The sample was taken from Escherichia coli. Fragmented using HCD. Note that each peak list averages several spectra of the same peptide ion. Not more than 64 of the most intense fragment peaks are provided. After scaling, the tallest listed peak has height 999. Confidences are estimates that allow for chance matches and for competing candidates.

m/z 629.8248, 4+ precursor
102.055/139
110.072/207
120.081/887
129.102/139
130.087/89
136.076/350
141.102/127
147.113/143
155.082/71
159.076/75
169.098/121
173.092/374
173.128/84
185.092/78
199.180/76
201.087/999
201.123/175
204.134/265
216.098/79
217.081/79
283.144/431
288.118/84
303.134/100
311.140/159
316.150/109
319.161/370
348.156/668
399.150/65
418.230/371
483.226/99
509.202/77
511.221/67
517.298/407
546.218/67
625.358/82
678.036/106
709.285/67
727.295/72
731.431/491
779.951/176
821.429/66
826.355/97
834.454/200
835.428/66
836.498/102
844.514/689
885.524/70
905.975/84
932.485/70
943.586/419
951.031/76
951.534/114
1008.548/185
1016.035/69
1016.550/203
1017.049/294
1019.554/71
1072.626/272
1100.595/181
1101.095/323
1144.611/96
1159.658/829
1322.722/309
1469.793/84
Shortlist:
  VMNM[+15.9949]QVKAEFYSEVLTIVVDGK: medium
  VM[+15.9949]NMQVKAEFYSEVLTIVVDGK: very low
The site of the modification is ambiguous.
Peak labels (best match): 102.055 -> immonium E | 120.081 -> immonium F | 129.102 -> y1-H2O | 130.087 -> y1-NH3 | 136.076 -> immonium Y | 147.113 -> y1 | 173.092 -> internal AE-CO | 201.087 -> internal AE | 204.134 -> y2 | 217.081 -> internal SE | 283.144 -> internal FY-CO | 311.140 -> internal FY | 316.150 -> internal SEV | 319.161 -> y3 | 348.156 -> internal AEF | 418.230 -> y4 | 511.221 -> internal AEFY | 517.298 -> y5 | 731.431 -> y7 | 844.514 -> y8 | 943.586 -> y9 | 1072.626 -> y10 | 1159.658 -> y11 | 1322.722 -> y12 | 1469.793 -> y13